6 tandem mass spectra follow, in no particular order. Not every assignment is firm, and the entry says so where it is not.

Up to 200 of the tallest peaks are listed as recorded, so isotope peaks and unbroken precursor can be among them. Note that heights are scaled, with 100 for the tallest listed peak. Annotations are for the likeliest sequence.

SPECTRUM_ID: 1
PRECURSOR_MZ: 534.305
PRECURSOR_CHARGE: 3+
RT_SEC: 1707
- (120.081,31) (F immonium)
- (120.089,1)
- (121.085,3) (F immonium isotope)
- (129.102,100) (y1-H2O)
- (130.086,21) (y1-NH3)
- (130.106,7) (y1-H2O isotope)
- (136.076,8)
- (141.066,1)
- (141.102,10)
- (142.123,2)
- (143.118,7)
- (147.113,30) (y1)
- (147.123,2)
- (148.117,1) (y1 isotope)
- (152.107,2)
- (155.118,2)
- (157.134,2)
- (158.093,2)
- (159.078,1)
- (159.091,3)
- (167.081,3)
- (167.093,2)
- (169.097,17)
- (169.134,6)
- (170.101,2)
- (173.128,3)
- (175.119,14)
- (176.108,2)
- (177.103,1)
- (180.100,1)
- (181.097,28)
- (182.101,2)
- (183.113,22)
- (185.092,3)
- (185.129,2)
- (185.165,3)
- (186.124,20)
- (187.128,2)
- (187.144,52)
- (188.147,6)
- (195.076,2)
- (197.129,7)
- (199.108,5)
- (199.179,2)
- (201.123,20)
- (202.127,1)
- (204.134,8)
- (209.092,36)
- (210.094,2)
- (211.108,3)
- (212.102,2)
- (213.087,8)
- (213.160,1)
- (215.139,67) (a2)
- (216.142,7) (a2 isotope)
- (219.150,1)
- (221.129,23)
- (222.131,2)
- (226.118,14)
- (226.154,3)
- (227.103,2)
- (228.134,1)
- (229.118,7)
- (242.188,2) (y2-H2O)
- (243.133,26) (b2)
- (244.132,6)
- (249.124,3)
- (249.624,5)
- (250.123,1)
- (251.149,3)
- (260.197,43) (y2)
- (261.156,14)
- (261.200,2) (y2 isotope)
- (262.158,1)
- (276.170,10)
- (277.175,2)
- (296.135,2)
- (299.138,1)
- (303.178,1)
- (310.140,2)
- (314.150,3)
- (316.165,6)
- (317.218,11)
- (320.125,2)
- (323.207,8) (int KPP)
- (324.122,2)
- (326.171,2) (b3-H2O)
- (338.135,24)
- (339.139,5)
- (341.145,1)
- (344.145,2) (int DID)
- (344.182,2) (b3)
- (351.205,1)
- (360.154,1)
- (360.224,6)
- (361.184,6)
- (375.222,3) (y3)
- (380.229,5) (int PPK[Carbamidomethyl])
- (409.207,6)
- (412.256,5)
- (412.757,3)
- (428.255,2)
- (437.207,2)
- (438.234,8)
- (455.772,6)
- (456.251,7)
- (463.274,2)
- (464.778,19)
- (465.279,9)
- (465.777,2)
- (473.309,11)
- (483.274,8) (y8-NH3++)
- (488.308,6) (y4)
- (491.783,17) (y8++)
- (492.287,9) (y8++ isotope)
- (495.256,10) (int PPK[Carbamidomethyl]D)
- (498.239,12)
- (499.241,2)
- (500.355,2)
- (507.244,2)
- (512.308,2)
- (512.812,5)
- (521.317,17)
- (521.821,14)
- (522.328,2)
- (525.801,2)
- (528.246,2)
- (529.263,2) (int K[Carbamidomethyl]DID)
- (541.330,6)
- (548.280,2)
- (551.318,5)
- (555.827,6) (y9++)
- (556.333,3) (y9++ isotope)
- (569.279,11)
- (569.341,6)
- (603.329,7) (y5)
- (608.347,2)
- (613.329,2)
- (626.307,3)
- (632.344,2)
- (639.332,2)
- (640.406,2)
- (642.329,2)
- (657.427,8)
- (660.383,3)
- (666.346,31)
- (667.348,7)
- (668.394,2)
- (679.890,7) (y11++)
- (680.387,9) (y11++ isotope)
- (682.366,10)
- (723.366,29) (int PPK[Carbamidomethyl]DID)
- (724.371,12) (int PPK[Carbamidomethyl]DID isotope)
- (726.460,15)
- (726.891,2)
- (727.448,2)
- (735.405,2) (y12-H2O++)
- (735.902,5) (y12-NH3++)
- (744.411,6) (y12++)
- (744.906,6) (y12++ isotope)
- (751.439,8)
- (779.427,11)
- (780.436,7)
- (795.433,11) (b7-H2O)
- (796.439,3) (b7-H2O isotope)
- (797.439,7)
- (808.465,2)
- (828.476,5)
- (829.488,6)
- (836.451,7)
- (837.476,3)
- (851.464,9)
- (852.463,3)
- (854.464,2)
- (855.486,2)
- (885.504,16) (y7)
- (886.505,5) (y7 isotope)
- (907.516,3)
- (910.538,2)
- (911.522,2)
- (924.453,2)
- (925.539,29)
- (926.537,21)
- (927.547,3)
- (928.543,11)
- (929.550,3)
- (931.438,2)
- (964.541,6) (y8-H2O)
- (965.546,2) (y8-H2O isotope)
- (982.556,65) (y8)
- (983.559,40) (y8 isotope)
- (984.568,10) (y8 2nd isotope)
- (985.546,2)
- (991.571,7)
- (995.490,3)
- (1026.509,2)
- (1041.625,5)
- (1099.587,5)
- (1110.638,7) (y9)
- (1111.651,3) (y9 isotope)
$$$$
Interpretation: LETFKPPK[Carbamidomethyl]DIDLK
Est. probability: 0.70

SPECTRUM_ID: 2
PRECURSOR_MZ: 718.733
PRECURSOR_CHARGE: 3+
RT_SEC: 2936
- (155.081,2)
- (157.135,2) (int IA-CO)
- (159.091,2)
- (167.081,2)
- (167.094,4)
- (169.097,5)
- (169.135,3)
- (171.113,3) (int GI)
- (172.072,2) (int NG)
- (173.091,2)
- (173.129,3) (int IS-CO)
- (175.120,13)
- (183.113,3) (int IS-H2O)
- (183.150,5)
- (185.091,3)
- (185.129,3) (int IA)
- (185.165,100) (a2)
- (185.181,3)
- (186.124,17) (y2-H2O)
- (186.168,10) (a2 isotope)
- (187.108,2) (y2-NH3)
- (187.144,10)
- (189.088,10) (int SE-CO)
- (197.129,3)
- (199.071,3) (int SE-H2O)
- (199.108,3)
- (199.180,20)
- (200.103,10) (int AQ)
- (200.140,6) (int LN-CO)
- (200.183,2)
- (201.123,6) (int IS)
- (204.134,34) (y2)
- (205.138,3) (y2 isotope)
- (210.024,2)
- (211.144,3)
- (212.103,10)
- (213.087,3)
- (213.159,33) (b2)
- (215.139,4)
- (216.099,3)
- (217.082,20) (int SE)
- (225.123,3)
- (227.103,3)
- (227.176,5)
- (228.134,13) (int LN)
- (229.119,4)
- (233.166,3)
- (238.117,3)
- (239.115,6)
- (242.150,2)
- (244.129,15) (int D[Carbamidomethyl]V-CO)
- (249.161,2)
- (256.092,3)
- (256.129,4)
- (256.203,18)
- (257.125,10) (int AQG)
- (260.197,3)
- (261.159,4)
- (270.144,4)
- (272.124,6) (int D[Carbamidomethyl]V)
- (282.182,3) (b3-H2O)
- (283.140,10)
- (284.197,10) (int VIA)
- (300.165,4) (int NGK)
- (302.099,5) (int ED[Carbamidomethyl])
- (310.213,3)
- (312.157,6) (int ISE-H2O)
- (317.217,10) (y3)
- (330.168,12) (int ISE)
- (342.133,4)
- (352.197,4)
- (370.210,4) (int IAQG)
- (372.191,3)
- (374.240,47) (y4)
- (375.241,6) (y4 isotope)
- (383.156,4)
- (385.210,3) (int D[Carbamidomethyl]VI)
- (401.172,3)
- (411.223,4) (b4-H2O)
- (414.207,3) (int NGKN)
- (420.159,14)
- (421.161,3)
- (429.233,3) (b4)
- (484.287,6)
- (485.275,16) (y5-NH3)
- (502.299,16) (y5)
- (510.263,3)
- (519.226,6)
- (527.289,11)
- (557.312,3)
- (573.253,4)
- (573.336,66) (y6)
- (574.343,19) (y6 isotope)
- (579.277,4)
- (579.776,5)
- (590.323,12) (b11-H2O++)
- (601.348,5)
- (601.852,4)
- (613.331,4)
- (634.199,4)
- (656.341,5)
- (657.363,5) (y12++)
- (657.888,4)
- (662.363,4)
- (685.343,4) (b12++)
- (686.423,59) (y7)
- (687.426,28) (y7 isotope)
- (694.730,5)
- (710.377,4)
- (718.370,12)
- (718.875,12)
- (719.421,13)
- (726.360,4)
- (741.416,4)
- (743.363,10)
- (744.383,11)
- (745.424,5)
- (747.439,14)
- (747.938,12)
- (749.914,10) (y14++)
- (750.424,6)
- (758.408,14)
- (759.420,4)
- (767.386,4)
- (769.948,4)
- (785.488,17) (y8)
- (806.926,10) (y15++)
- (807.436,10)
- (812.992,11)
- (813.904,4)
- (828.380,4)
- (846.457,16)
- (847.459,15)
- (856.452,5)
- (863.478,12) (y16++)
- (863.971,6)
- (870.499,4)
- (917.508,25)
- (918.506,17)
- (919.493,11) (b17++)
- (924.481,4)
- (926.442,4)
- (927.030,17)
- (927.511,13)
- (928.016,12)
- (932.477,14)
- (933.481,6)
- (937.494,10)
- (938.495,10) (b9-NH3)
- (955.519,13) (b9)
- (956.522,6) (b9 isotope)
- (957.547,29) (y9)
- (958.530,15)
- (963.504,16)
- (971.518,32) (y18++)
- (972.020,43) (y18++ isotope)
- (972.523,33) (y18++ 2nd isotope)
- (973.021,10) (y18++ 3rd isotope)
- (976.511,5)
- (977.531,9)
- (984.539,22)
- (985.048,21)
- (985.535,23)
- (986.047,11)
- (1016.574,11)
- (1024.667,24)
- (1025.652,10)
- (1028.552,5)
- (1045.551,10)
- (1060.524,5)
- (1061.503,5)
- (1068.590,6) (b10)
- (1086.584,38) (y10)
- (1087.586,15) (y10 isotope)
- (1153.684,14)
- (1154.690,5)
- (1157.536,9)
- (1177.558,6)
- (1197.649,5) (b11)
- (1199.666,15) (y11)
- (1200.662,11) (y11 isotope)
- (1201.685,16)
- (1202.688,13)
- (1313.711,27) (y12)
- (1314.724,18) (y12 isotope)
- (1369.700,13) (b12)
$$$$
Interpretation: VISELNGKNIED[Carbamidomethyl]VIAQGIGK
Est. probability: 0.90
Theoretical neutral mass: 2153.1692 Da | Stretches of unproven order: V1-I2, S3-E4, G7-K8, G19-K20

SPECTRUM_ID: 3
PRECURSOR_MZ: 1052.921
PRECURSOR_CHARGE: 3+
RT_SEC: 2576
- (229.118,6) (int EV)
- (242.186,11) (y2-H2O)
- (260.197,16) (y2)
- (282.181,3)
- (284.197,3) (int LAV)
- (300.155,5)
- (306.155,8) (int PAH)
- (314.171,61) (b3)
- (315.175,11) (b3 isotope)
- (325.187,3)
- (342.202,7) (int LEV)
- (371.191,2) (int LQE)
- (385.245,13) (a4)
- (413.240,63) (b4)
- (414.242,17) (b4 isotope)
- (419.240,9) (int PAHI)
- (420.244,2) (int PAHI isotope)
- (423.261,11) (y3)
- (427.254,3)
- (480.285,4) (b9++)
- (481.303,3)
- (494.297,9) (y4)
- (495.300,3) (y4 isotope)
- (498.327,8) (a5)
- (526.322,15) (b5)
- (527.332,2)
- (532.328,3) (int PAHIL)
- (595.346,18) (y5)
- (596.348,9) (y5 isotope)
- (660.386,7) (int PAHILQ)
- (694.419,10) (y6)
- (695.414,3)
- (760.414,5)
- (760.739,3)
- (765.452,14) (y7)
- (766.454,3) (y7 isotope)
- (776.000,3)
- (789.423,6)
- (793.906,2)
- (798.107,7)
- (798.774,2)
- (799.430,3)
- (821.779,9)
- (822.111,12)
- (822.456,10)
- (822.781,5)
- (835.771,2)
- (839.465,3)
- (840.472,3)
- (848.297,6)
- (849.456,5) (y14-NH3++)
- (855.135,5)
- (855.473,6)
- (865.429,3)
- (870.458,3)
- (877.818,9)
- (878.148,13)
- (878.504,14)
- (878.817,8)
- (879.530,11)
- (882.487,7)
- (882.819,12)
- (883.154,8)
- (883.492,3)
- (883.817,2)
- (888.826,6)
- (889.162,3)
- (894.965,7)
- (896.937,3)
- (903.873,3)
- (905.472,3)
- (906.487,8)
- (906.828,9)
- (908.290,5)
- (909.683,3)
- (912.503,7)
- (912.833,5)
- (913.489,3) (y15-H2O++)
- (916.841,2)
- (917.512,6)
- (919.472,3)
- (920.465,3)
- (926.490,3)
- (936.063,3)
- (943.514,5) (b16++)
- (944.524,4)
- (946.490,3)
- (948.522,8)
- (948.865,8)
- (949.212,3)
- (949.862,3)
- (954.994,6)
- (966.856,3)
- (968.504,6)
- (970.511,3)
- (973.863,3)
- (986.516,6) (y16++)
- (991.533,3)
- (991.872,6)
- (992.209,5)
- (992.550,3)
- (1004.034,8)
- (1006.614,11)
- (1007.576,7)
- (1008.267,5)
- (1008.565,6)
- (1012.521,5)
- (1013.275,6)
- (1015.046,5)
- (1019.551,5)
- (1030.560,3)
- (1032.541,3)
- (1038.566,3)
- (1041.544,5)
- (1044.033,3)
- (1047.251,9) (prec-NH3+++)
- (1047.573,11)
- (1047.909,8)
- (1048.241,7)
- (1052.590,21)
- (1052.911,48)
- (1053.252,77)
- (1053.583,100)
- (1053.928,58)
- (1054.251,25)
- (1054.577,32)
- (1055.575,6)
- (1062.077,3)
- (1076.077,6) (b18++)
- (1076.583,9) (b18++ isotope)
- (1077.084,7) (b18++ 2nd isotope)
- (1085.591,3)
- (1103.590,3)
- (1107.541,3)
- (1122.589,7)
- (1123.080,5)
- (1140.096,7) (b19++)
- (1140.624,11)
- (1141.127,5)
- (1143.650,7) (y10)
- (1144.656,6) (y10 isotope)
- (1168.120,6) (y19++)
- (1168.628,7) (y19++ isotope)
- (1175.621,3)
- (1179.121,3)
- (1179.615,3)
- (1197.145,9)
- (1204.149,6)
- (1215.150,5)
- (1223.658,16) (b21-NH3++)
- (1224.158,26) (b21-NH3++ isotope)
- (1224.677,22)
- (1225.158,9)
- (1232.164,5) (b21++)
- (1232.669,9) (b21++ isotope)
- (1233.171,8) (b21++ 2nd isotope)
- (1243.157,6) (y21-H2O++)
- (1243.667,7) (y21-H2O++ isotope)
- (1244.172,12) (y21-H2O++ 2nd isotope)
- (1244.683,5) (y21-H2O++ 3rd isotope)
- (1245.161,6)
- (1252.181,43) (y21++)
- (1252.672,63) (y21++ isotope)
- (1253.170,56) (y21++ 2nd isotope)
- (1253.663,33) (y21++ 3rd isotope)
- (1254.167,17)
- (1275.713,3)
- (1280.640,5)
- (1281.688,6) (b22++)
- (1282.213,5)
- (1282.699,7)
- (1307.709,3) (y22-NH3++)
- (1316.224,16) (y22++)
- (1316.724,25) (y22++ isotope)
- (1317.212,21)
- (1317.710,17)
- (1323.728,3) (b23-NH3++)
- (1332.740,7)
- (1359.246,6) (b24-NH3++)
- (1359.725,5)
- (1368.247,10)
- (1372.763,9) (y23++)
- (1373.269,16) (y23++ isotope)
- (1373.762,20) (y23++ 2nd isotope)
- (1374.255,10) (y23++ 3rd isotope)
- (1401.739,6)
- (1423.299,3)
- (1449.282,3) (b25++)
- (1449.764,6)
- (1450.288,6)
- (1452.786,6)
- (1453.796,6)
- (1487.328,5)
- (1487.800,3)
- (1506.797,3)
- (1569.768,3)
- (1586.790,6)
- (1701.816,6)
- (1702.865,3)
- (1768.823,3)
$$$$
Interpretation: ALEVIKPAHILQEK[Carbamidomethyl]EEQHQLAVTAYLK
Est. probability: 0.30
Other possibilities: ALEVIKPAHILQEKE[Carbamidomethyl]EQHQLAVTAYLK [0.10]; ALEVIKPAHILQEKEE[Carbamidomethyl]QHQLAVTAYLK [0.10]; ALEVIKPAHILQE[Carbamidomethyl]KEEQHQLAVTAYLK [0.10]

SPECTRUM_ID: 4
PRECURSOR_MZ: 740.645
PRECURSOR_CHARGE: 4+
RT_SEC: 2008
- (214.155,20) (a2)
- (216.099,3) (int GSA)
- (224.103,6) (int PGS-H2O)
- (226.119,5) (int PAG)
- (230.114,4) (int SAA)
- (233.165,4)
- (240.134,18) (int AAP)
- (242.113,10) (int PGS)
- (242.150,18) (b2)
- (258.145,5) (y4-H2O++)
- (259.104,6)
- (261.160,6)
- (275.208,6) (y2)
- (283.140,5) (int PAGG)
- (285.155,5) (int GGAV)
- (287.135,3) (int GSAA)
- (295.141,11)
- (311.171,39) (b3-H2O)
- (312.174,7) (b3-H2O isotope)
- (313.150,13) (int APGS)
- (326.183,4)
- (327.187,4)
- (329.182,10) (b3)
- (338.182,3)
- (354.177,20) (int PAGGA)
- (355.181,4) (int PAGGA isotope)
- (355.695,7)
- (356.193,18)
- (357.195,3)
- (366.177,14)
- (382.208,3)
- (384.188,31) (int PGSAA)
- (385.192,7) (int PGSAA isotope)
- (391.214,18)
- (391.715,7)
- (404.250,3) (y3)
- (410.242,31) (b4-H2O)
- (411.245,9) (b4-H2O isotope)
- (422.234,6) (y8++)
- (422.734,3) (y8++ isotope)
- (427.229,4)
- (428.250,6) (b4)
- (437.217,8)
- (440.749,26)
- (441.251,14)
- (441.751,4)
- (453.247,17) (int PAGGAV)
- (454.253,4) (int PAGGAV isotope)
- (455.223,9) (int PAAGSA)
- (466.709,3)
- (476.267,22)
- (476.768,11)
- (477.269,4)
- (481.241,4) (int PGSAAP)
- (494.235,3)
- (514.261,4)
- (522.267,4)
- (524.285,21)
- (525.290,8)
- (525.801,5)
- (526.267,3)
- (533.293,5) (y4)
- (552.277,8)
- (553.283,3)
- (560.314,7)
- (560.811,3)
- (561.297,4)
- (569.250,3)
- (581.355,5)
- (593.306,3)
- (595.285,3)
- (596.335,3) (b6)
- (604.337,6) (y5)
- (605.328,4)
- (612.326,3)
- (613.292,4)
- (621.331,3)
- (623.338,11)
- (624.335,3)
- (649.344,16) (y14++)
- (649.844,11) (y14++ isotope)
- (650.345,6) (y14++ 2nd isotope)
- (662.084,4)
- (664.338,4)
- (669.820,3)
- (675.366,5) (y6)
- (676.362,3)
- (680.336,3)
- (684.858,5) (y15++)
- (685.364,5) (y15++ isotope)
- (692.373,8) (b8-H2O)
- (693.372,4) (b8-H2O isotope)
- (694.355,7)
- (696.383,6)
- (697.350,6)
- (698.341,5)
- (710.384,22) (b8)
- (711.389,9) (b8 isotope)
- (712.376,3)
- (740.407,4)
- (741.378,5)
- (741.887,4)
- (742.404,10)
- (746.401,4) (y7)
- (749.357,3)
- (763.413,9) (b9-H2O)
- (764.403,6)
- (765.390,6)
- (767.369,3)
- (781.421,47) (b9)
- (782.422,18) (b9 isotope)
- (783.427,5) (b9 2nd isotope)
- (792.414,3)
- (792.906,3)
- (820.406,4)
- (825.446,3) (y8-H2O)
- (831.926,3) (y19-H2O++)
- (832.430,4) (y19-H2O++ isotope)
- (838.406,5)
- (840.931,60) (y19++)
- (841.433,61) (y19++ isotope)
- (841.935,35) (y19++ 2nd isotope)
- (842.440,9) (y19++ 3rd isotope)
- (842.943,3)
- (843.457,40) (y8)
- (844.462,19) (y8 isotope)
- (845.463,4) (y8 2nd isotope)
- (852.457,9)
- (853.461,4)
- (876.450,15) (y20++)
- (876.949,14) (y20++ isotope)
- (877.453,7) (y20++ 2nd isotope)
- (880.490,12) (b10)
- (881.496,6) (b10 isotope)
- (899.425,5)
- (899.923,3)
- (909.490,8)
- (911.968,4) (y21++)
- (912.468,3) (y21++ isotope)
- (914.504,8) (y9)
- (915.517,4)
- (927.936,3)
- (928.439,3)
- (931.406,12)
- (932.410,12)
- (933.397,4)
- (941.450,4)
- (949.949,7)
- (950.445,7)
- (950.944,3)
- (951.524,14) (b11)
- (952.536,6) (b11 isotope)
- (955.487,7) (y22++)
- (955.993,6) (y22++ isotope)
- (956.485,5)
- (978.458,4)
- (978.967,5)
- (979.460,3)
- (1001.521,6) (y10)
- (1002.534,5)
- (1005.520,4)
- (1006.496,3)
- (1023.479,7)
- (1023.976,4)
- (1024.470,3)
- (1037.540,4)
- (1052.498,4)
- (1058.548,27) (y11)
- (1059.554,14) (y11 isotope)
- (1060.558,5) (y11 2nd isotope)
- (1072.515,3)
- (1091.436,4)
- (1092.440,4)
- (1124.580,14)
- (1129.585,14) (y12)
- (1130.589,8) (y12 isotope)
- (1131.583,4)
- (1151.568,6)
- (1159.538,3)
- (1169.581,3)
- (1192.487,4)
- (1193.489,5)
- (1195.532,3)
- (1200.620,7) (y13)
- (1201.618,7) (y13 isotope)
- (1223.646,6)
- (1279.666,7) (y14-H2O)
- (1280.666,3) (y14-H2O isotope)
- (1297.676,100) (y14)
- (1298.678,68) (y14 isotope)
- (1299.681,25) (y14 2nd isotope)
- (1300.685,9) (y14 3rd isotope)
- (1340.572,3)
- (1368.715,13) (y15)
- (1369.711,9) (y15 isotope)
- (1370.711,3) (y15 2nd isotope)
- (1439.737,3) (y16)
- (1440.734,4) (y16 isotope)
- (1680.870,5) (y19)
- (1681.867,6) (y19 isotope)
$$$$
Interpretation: [Carbamidomethyl]-LASVPAGGAVAVSAAPGSAAPAAGSAPAAAEEKK
Est. probability: 0.70

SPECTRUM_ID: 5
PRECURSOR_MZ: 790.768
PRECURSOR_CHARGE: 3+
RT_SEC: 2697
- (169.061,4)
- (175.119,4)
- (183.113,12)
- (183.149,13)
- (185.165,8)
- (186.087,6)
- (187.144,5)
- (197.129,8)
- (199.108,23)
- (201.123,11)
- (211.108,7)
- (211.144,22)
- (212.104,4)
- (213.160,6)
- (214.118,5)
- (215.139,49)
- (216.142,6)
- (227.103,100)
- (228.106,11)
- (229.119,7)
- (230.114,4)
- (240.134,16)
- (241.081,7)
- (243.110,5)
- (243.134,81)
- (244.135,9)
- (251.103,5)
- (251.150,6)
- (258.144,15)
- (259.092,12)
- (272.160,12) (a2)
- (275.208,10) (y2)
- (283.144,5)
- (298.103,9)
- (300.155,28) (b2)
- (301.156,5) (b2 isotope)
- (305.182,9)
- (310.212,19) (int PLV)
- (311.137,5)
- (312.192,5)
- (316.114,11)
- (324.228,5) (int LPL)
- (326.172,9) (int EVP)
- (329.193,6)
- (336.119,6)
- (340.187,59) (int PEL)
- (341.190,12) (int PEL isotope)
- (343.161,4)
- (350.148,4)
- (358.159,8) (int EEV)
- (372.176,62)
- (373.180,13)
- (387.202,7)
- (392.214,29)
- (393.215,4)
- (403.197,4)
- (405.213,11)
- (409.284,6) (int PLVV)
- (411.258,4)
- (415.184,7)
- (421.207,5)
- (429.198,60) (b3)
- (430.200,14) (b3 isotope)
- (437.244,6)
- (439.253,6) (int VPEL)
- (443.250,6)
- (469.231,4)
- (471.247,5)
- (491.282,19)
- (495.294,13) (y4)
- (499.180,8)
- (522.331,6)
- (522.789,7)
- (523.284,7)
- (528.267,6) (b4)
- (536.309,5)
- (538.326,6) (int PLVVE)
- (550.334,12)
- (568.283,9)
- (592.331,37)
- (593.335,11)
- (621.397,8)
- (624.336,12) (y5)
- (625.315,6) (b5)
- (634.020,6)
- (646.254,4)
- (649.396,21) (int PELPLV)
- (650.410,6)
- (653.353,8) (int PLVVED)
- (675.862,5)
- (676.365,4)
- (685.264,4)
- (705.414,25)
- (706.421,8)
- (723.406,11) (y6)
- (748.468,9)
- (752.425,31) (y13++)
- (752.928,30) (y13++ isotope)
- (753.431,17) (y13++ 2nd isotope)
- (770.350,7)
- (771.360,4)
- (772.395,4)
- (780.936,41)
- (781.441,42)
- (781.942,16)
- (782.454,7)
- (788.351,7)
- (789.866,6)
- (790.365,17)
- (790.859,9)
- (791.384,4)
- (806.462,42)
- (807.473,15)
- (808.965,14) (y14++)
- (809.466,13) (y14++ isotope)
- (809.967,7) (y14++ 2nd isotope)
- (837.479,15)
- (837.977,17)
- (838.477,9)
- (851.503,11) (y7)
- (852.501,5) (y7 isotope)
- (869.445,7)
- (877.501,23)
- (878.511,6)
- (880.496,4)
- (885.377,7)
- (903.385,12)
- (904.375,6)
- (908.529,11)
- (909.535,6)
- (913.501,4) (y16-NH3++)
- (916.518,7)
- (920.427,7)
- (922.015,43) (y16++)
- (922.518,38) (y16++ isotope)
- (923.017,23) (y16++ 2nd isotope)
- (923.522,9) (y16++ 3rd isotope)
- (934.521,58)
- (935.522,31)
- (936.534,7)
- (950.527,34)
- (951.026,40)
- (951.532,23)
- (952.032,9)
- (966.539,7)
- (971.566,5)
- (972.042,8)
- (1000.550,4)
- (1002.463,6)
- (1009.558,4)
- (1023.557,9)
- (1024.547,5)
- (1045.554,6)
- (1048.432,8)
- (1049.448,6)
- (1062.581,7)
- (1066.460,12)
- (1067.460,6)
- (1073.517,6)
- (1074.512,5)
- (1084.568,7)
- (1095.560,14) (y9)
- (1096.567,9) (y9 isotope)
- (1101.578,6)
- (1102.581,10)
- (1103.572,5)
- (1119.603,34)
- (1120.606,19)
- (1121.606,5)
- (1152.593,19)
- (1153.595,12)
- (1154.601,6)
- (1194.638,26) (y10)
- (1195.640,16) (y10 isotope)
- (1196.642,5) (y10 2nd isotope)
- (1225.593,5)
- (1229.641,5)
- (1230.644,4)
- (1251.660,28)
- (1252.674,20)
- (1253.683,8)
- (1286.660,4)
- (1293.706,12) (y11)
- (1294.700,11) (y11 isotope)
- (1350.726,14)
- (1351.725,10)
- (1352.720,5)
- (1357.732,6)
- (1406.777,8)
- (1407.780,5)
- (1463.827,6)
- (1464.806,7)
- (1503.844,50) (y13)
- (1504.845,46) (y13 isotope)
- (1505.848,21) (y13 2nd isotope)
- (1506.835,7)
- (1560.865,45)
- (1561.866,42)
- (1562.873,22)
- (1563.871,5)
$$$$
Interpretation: [Carbamidomethyl]-IEEVPELPLVVEDKVEGYKK
Est. probability: 0.60
Other possibilities: IEE[Carbamidomethyl]VPELPLVVEDKVEGYKK [0.05]

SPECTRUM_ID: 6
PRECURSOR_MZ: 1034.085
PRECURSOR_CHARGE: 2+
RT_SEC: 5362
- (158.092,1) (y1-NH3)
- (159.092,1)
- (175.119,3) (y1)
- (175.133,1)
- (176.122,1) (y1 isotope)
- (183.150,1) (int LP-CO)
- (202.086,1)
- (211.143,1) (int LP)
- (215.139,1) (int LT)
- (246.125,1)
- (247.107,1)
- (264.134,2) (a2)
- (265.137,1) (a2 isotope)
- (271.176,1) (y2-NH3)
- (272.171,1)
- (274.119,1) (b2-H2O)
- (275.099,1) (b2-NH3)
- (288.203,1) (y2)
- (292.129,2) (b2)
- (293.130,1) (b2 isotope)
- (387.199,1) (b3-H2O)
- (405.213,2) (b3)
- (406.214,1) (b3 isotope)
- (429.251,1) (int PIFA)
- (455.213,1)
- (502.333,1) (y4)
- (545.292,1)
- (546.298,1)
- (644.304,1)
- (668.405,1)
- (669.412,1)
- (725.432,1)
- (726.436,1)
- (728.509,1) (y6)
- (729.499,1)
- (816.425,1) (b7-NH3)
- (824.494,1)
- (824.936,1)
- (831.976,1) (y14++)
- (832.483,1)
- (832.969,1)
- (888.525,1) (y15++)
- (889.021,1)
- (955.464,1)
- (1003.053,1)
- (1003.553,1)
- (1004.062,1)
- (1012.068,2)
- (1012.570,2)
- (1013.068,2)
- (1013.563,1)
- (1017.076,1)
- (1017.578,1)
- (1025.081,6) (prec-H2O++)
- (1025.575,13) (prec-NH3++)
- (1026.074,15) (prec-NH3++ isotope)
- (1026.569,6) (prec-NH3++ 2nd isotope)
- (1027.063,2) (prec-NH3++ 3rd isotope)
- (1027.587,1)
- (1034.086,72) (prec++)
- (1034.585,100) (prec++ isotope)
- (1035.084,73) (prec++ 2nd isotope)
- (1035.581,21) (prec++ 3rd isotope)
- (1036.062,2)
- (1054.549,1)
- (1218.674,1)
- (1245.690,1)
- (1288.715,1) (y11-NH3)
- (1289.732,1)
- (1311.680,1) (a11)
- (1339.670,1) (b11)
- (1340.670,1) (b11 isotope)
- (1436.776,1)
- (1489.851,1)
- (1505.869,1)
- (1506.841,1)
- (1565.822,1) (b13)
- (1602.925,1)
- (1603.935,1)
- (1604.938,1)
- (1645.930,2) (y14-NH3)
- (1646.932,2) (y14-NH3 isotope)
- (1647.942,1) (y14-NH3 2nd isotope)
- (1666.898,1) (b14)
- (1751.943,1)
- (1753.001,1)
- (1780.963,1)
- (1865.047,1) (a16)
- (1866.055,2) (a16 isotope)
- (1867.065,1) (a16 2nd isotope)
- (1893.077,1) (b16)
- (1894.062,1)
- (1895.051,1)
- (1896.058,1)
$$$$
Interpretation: QYLPIFAVQQELLTIIR + a sodium ion in place of a proton (+21.982 Da) (site open)
Est. probability: 0.40

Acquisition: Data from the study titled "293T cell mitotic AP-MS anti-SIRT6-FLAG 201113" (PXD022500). Species of origin: Homo sapiens. Experimental condition: strain: HEK293T; material: cells; treatment: paclitaxel (mitotic arrest); time: mitosis; medium: DMEM with 10% fetal bovine serum; extract: anti-FLAG immunoprecipitation, in-gel digest. Enzyme used for proteolysis: trypsin. Measured on Q Exactive HF (HCD).